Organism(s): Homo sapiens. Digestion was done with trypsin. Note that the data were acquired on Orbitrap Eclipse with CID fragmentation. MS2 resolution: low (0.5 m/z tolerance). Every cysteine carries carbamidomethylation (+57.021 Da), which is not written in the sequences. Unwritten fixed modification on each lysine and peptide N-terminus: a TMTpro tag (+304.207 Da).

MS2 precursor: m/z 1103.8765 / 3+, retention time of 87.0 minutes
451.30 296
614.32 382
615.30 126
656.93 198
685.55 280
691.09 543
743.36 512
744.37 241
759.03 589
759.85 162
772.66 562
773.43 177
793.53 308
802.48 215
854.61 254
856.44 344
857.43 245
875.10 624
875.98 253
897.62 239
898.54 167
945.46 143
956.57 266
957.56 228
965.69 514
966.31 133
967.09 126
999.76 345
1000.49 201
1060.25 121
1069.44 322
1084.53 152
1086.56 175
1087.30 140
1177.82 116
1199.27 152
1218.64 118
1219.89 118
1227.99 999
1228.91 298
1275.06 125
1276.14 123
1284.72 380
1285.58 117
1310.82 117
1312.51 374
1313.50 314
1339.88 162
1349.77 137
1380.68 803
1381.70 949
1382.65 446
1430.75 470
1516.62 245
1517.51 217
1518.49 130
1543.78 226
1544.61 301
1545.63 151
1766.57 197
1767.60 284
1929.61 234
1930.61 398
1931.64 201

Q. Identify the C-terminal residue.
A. K, that is, lysine.

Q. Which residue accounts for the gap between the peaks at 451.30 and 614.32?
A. A difference of 163.02 is observed; it matches tyrosine (Y), residue mass 163.06.

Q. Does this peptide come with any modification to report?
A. Negative.

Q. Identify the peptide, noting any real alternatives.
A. SCETSSQDLGFSYYPAENLIEYK (secure, 99%)

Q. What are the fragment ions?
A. y1 (451.30), y2 (614.32), y2 M+1 (615.30), b9^2 (656.93), y9^2 (691.09), y3 (743.36), y3 M+1 (744.37), b11^2 (759.03), y10^2 (772.66), b12-H2O^2 (793.53), b12^2 (802.48), y4 (856.44), b13-H2O^2 (875.10), y12^2 (897.62), b14-H2O^2 or b6 (956.57), b14^2 (965.69), y14^2 (999.76), b7 (1084.53), y17^2 (1177.82), b19-H2O^2 (1218.64), b19^2 (1227.99), b20-H2O^2 (1275.06), b9 (1312.51), b9 M+1 (1313.50), y9 (1380.68), b11 (1516.62), b11 M+1 (1517.51), y10 (1543.78)

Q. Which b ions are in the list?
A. b7, b9, b11, b12, b14 and b19.

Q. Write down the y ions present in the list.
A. y1, y2, y3, y4, y9, y10, y12, y14 and y17.

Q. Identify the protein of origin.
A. PHD finger protein 10 (PHF10, Q8WUB8), residues 56 to 78.